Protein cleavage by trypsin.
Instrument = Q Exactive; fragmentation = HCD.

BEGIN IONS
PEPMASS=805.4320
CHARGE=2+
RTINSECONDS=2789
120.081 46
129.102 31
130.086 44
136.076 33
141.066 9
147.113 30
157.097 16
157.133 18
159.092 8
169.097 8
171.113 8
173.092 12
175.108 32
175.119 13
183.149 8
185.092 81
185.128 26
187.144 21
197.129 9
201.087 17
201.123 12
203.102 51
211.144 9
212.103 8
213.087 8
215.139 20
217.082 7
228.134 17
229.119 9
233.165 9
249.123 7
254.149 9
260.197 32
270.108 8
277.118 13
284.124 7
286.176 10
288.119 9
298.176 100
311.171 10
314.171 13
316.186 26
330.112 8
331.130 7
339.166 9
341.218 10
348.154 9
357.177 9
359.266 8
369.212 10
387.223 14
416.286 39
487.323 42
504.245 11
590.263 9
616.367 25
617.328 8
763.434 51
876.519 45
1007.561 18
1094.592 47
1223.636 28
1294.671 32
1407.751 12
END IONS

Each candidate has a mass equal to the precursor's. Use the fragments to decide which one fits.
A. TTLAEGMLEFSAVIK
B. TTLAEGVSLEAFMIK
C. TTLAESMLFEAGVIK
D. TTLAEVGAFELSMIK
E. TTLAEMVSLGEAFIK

The answer is C.

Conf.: 0.99
Assignments:
120.081	imm F
129.102	y1-H2O
130.086	y1-NH3
147.113	y1
157.097	int. GV
157.133	int. LA-CO
173.092	int. AE-CO
175.108	a2
185.092	b2-H2O
185.128	int. LA
187.144	int. TL-CO
197.129	int. TL-H2O
201.087	int. AE
203.102	b2
215.139	int. TL
217.082	int. ES
228.134	int. AGV
249.123	int. FE-CO
260.197	y2
270.108	int. AES-H2O
277.118	int. FE
286.176	int. TLA
288.119	int. AES
298.176	b3-H2O
314.171	int. LAE
316.186	b3
341.218	int. AGVI
348.154	int. FEA
357.177	int. EAGV
359.266	y3
369.212	b4-H2O
387.223	b4
416.286	y4
487.323	y5
616.367	y6
763.434	y7
876.519	y8
1007.561	y9
1094.592	y10
1223.636	y11
1294.671	y12
1407.751	y13